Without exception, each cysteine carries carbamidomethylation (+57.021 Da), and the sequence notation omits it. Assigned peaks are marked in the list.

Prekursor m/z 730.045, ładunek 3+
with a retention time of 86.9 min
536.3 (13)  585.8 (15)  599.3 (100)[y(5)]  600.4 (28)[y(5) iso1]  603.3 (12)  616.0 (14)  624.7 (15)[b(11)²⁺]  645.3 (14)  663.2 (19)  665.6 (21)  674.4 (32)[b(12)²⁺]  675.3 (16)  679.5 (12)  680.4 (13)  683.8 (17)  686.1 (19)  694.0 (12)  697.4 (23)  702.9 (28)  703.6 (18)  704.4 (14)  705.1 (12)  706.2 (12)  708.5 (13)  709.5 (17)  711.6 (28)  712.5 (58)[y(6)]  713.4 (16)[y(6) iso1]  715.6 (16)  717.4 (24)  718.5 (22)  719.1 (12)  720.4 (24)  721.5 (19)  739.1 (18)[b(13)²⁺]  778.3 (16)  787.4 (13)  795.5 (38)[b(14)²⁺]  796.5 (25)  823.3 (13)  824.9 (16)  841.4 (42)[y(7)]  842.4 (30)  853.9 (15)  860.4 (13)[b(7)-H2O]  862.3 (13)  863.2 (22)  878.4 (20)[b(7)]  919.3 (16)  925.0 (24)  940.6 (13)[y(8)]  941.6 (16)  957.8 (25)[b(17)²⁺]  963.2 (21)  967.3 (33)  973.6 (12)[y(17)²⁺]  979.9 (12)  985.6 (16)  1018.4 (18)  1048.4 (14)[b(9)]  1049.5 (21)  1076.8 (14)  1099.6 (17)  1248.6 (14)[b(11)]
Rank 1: EIM(ox)DPLYGIAEVEIPNIQK
Reliability: very strong
Could also be: -
Monoisotopic mass: 2187.1133 Da
Bond coverage: 8 of 18
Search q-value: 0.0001
Protein's organism: Mus musculus

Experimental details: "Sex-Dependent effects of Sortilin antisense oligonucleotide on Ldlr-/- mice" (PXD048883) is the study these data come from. Species sampled: Mus musculus. Sample conditions: material: aortic arch; genotype: Ldlr knockout; medium: high-fat diet; time: 15 weeks of treatment; treatment: control antisense oligonucleotide (ASO-CT). The protein sample was treated with trypsin for digestion. Acquired on Orbitrap Fusion Lumos with CID. The fragment scans are low resolution (about ±0.5 m/z).